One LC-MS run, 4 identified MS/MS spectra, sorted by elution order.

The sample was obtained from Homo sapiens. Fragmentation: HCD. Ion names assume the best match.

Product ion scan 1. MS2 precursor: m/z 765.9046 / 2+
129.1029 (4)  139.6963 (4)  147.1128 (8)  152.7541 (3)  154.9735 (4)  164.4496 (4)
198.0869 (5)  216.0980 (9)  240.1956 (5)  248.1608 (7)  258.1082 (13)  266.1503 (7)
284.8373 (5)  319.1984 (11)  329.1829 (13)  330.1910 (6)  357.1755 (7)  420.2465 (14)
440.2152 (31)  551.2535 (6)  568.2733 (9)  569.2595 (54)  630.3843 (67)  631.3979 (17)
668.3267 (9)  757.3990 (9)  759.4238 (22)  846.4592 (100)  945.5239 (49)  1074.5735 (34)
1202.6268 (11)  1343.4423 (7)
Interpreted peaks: y1 147.11, y2 248.16, y3 319.20, y4 420.25, y6 630.38, y7 759.42, y8 846.46, y9 945.52, y10 1074.57, y11 1202.63, b2 216.10, b3 329.18, y1-H2O 129.10, b2-H2O 198.09, b4-NH3 440.22, b5-H2O 568.27, b5-NH3 569.26, b6-NH3 668.33, p-NH3^2 757.40, internal QE 258.11, internal QEV 357.18
Proposed peptide: QSLQEVSEPLTATK - almost certain, 99%
Molecular formula: C65H111N17O25
Matched intensity: 88%

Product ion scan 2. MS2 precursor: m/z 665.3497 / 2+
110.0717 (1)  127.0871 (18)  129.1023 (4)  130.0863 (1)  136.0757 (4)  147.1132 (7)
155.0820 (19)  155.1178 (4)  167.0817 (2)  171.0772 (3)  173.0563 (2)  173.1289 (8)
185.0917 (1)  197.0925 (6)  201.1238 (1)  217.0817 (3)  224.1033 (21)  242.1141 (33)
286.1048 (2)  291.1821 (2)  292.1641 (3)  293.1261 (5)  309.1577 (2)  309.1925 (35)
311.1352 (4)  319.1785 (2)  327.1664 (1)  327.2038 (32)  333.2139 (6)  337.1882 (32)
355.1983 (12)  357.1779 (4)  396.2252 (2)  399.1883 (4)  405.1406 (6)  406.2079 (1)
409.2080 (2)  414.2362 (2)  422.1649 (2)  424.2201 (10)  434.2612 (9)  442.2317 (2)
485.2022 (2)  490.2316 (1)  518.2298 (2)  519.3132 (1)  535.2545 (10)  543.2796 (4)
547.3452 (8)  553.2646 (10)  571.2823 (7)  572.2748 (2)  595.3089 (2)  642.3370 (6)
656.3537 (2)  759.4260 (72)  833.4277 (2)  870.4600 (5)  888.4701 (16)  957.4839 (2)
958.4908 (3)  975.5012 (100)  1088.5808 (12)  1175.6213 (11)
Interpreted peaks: y1 147.11, y3 333.21, y4 434.26, y5 547.35, y7 759.43, y8 888.47, y9 975.50, y10 1088.58, y11 1175.62, b2 155.08, b3 242.11, b4 355.20, b5 442.23, y1-H2O 129.10, y1-NH3 130.09, y8-H2O 870.46, y9-H2O 957.48, b3-H2O 224.10, b4-H2O 337.19, b5-H2O 424.22, b6-H2O 553.26, a2 127.09, a4 327.20, a5 414.24, internal PS-H2O 167.08, internal SI-CO 173.13, internal PS 185.09, internal SI 201.12, internal SE 217.08
Proposed peptide: GPSISEPDLTSVK - almost certain, 99%
Molecular formula: C57H96N14O22
Matched intensity: 77%

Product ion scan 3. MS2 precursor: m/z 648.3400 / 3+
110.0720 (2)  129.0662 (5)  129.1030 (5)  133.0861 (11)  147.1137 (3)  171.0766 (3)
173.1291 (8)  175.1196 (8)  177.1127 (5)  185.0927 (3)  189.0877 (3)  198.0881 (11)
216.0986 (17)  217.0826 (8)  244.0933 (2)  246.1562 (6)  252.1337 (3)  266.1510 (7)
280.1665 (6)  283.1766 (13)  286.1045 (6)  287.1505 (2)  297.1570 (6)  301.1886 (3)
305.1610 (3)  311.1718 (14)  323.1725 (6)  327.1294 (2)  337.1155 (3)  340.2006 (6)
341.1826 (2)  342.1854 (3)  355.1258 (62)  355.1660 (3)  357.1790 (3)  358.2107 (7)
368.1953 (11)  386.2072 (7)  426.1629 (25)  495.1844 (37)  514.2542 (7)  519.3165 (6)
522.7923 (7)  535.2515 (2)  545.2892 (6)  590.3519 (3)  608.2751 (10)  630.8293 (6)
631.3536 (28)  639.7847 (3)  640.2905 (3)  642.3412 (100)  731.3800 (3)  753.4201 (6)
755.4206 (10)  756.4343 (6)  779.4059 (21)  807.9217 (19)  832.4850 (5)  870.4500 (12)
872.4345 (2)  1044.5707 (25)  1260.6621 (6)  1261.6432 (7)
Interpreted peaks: y1 175.12, y7 832.49, y9 1044.57, y9^2 522.79, y11 1260.66, y11^2 630.83, y14^2 779.41, y15^2 807.92, b2 129.07, b3 216.10, b5 386.21, b3-H2O 198.09, b4-H2O 311.17, b5-H2O 368.20, a5 358.21, p-H2O^3 642.34, internal TS-H2O 171.08, internal PS 185.09, internal TS 189.09, internal SE 217.08, internal PSISE 514.25
Proposed peptide: GASLGPSISEPDLTSVKER - highly likely, 90%
Molecular formula: C82H139N23O31
Matched intensity: 45%

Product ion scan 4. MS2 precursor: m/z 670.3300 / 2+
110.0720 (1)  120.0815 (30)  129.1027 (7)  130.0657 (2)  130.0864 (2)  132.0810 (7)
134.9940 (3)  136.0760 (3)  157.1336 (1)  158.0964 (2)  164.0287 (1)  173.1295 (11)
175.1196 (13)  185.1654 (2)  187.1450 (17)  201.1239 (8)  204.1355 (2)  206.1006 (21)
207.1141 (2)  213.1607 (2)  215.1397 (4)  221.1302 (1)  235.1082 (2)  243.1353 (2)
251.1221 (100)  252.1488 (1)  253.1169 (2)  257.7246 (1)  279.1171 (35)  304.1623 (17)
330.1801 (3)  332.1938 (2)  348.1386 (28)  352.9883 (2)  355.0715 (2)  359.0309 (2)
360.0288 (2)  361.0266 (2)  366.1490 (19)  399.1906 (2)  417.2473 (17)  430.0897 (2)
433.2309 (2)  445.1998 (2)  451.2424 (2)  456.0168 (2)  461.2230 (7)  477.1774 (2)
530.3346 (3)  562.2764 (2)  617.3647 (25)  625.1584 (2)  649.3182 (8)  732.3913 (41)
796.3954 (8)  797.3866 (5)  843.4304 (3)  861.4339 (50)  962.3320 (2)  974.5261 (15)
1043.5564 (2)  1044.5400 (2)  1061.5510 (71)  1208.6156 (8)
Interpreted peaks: y1 175.12, y2 304.16, y3 417.25, y4 530.33, y5 617.36, y6 732.39, y7 861.43, y8 974.53, y9 1061.55, y10 1208.62, b2 279.12, b3 366.15, y7-H2O 843.43, b3-H2O 348.14, b4-H2O 461.22, a2 251.12, internal SL-CO 173.13, internal SL 201.12, internal FS-CO 207.11, internal LE-CO 215.14, internal FS 235.11, internal LE 243.14, F immonium 120.08
Proposed peptide: MFSLEDSIIER - almost certain, 99%
Molecular formula: C58H94N14O20S
Matched intensity: 79%